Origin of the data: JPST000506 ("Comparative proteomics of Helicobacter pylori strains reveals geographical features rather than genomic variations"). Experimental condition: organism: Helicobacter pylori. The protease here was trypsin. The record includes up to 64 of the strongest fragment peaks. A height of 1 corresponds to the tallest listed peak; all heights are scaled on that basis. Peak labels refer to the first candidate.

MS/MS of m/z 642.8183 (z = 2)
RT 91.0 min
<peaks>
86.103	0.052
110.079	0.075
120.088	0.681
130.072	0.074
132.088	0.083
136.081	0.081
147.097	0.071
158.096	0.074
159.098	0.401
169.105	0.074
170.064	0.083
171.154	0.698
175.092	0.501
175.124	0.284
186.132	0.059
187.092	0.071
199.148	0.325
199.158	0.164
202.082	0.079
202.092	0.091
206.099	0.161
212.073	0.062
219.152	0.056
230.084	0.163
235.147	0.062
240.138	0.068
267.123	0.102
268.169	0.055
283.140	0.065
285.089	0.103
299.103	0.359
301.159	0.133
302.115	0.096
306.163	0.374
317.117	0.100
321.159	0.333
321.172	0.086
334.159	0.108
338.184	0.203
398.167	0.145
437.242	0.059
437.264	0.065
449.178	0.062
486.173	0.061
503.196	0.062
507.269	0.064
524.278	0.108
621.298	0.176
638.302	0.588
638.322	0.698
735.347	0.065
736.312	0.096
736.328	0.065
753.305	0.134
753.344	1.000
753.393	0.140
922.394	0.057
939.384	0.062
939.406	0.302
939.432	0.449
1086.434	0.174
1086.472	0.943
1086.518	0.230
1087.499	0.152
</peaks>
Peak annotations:
175.12 y1+
338.18 y2+
437.24 y3+
524.28 y4+
638.32 y5+
753.34 y6+
939.43 y7+
1086.52 y8+
199.15 b2+
158.10 y1-NH3+
321.16 y2-NH3+
507.27 y4-NH3+
621.30 y5-NH3+
735.35 y6-H2O+
736.33 y6-NH3+
922.39 y7-NH3+
171.15 a2+
449.18 FWD internal
Ranking:
1. VVFWDNSVYR - confident, 99%
Modifications: none
Elemental formula: C61H85N15O16
Intensity explained: 39%
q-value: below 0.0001
Precursor neutral mass: 1283.622 Da